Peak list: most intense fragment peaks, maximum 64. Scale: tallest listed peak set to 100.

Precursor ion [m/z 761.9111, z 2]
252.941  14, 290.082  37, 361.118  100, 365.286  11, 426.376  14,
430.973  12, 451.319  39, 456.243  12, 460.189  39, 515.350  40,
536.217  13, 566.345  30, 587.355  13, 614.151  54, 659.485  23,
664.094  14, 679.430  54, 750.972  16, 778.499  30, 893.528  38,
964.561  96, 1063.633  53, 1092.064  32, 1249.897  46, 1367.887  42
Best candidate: C(cam)EAVVADVLDK(tmtpro) 0.99
Mods: carbamidomethylation on C1 and a TMTpro tag on K11
Monoisotopic mass: 1521.8033 Da
Mass error: +2.8 ppm
Matched intensity: 59%
Source protein: Peroxisomal multifunctional enzyme type 2 (HSD17B4, P51659)
Measured neutral mass: 1521.808 Da
Order taken from the database: C1-E2
Ions assigned:
252.941  14 <unknown>, 290.082  37 <b2>, 361.118  100 <b3>, 365.286  11 <unknown>, 426.376  14 <unknown>,
430.973  12 <unknown>, 451.319  39 <y1>, 456.243  12 <unknown>, 460.189  39 <b4>, 515.350  40 <unknown>,
536.217  13 <unknown>, 566.345  30 <y2>, 587.355  13 <unknown>, 614.151  54 <unknown>, 659.485  23 <unknown>,
664.094  14 <unknown>, 679.430  54 <y3>, 750.972  16 <unknown>, 778.499  30 <y4>, 893.528  38 <y5>,
964.561  96 <y6>, 1063.633  53 <y7>, 1092.064  32 <unknown>, 1249.897  46 <unknown>, 1367.887  42 <unknown>

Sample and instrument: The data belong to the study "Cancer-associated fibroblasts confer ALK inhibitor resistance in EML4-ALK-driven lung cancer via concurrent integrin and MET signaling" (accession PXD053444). Sample from Homo sapiens. The study asks how cancer-associated fibroblasts make EML4-ALK-driven non-small cell lung cancer cells resistant to ALK kinase inhibitors. Cell-type-specific labelling with amino acid precursors (CTAP) was combined with TMTpro 16-plex expression proteomics to compare cancer cells in monoculture and in coculture with fibroblasts, treated with vehicle (DMSO) or an ALK inhibitor, with 4 replicates each. All runs here are high-pH fractions of one multiplexed pool. Sample details: run type: fraction series; extract: whole proteome (no phospho-enrichment); tmt channels: vehicle (DMSO) or ALK inhibitor (AL1), monoculture or coculture with fibroblasts, 4 replicates each; fraction: 03. The digesting enzyme was trypsin. These spectra were measured on Q Exactive.